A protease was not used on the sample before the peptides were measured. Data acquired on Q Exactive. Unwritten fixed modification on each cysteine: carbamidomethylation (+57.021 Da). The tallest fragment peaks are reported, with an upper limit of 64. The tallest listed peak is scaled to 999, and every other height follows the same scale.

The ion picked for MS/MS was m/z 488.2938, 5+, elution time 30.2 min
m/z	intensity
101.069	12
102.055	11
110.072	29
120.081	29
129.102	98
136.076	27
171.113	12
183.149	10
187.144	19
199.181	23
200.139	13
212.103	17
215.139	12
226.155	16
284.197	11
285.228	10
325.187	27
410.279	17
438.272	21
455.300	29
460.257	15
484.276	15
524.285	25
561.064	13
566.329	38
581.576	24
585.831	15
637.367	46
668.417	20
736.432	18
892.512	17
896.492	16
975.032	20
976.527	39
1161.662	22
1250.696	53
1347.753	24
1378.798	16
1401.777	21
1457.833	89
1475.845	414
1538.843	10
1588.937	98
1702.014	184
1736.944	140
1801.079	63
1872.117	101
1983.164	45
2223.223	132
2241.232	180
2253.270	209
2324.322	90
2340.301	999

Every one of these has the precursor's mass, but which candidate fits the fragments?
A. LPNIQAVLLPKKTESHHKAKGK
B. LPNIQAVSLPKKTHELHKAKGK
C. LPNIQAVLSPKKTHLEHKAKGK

It's A: LPNIQAVLLPKKTESHHKAKGK. b and y ions with a match: 14 for A, 10 for B and 11 for C.

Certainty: 0.99
Fragment assignments:
Imm-Q: 101.069
Imm-E: 102.055
Imm-H: 110.072
y1-H2O: 129.102
a2: 183.149
internal AVL: 284.197
b3: 325.187
a4: 410.279
b4: 438.272
internal PKKT: 455.300
internal PNIQA: 524.285
b5: 566.329
b6: 637.367
y6: 668.417
b7: 736.432
y8: 892.512
y11: 1250.696
y12: 1378.798
y13-H2O: 1457.833
y13: 1475.845
y14: 1588.937
y15: 1702.014
y16: 1801.079
y17: 1872.117
y18-NH3: 1983.164